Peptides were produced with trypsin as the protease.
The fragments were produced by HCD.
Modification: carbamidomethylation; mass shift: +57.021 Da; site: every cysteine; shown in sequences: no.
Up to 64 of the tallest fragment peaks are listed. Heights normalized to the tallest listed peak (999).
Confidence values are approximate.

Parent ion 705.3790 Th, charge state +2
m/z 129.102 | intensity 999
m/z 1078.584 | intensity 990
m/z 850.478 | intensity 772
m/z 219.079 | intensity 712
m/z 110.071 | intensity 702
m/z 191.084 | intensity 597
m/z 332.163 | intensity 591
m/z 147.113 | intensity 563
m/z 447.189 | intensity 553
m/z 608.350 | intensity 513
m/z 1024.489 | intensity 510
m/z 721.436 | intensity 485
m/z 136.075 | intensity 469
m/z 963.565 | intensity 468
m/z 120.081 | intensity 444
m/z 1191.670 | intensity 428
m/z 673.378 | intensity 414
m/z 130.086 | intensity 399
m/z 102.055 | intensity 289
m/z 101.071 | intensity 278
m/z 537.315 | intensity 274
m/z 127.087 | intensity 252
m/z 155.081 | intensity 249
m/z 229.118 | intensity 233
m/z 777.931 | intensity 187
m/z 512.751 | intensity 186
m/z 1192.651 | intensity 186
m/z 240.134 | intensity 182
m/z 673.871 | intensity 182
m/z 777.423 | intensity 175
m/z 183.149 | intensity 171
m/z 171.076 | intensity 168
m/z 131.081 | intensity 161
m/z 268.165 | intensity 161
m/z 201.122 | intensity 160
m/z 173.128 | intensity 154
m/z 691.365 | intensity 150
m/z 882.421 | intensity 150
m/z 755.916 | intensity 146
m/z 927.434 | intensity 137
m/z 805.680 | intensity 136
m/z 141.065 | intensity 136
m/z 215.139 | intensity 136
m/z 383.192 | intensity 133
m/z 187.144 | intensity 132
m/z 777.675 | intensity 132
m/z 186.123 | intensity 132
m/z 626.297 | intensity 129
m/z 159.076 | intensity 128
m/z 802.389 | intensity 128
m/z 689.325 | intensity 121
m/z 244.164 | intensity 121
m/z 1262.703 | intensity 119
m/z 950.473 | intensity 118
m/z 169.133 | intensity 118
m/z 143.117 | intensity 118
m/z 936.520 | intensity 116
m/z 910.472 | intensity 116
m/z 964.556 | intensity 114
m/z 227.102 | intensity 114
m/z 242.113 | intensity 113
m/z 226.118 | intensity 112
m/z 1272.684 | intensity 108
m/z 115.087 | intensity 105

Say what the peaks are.
129.102: y1-H2O+ | 1078.584: y9+ | 850.478: y7+ | 219.079: b2+ | 191.084: a2+ | 332.163: b3+ | 147.113: y1+ | 447.189: b4+ | 608.350: y5+ | 721.436: y6+ | 136.075: Imm-Y | 963.565: y8+ | 1191.670: y10+ | 673.378: parent-CH4SO++ | 130.086: y1-NH3+ | 102.055: Imm-E | 537.315: y4+ | 155.081: b2-CH4SO+ | 229.118: int LD | 268.165: b3-CH4SO+ | 201.122: int LD-CO | 383.192: b4-CH4SO+ | 802.389: b7+ | 689.325: b6+ | 1262.703: y11+

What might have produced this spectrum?
M[Oxidation]ALDIEIAAYRK, probability 99%